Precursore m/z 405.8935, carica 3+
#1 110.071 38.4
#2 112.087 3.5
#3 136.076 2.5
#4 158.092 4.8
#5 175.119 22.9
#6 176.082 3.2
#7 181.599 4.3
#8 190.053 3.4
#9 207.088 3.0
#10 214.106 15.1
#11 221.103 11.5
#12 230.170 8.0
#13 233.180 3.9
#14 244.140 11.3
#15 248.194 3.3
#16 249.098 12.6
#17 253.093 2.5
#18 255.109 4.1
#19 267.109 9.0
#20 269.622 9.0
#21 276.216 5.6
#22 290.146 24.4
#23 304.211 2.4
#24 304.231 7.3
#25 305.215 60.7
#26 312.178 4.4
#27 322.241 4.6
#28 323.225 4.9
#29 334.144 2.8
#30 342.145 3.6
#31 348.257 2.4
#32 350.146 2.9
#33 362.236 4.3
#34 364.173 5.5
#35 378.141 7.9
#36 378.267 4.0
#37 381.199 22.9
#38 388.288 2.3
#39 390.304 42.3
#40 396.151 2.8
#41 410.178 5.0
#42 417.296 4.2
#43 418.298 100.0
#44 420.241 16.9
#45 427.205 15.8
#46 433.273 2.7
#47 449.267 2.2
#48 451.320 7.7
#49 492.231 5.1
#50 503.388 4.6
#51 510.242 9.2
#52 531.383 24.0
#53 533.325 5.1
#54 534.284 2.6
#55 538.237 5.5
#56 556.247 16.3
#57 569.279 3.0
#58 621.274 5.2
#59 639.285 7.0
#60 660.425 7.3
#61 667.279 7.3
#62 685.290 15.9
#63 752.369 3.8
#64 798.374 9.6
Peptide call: [TMTpro]-LLEEHS[Formyl]R
Conf.: high
Calculated monoisotopic mass: 1214.6580 Da
Mass error: +0.6 ppm
Matched intensity: 69%
Precursor neutral mass: 1214.659 Da
Fragment ions: {"110.071": "imm H", "112.087": "imm R-NH3", "158.092": "y1-NH3", "175.119": "y1", "214.106": "y3^2", "249.098": "int. EH-H2O", "253.093": "int. HS[Formyl]", "267.109": "int. EH", "269.622": "y4-H2O^2", "290.146": "y2", "305.215": "tag ion", "334.144": "y5-H2O^2", "378.141": "int. EEH-H2O", "390.304": "a1", "396.151": "int. EEH", "410.178": "y3-NH3", "418.298": "b1", "427.205": "y3", "503.388": "a2", "531.383": "b2", "538.237": "y4-H2O", "556.247": "y4", "660.425": "b3", "667.279": "y5-H2O", "685.290": "y5", "798.374": "y6"}

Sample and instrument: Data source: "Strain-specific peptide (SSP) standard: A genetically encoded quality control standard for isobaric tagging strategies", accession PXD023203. The sample analysed here came from Mus musculus. Conditions of this sample: material: liver; mixed channels: liver from 8 mouse strains (129S1/SvImJ, A/J, C57BL/6J, CAST/EiJ, NOD/ShiLtJ, NZO/HlLtJ, PWK/PhJ, WSB/EiJ). Digestion: trypsin. Mass spectrometer Orbitrap Eclipse, fragmentation HCD.